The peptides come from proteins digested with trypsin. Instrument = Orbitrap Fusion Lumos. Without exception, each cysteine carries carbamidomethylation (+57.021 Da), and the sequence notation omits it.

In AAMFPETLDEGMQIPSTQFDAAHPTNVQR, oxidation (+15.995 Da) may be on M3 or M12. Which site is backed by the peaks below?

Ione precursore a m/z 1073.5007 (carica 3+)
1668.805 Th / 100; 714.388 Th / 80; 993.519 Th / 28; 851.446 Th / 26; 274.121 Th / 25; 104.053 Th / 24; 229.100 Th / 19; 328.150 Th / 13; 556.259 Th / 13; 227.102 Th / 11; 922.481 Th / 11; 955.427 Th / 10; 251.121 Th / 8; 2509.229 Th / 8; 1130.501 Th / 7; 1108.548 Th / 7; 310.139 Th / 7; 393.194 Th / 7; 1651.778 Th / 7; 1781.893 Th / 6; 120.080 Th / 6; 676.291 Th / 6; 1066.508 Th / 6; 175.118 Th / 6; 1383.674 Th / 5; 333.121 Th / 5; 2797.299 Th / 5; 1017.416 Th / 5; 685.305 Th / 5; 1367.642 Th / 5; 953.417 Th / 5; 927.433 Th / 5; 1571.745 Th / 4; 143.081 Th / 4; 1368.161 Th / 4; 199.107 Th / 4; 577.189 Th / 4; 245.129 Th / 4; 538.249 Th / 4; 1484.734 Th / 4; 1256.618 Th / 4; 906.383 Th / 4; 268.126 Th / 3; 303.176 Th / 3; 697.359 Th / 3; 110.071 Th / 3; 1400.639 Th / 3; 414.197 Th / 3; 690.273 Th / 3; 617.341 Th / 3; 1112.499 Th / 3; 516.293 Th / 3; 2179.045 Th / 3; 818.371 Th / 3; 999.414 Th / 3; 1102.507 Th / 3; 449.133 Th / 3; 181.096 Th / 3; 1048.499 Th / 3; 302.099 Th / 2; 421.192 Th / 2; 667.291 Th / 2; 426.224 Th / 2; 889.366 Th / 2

For b(3) at 274.121 and b(4) at 421.192, M12 gives a match and placement on M3 gives none. The modification is located at M12, i.e. AAMFPETLDEGM[+15.9949]QIPSTQFDAAHPTNVQR.

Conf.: secure, 99%
Fragment assignments:
m/z 175.12: y(1)
m/z 303.18: y(2)
m/z 516.29: y(4)
m/z 617.34: y(5)
m/z 714.39: y(6)
m/z 851.45: y(7)
m/z 426.22: y(7)++
m/z 922.48: y(8)
m/z 993.52: y(9)
m/z 1108.55: y(10)
m/z 1383.67: y(12)
m/z 1484.73: y(13)
m/z 1571.75: y(14)
m/z 1668.81: y(15)
m/z 1781.89: y(16)
m/z 143.08: b(2)
m/z 274.12: b(3)
m/z 421.19: b(4)
m/z 697.36: y(6)-NH3
m/z 1651.78: y(15)-NH3
m/z 1048.50: y(19)-H2O++
m/z 2179.05: y(20)-CH4SO
m/z 393.19: a(4)
m/z 181.10: int PT-H2O
m/z 199.11: int PT
m/z 227.10: int PE
m/z 245.13: int FP
m/z 302.10: int DEG
m/z 310.14: int PET-H2O
m/z 328.15: int PET
m/z 333.12: int GM[+15.9949]Q
m/z 414.20: int PSTQ
m/z 449.13: int DEGM[+15.9949]
m/z 556.26: int PETLD
m/z 676.29: int PSTQFD
m/z 685.31: int PETLDE
m/z 104.05: immonium M
m/z 110.07: immonium H
m/z 120.08: immonium F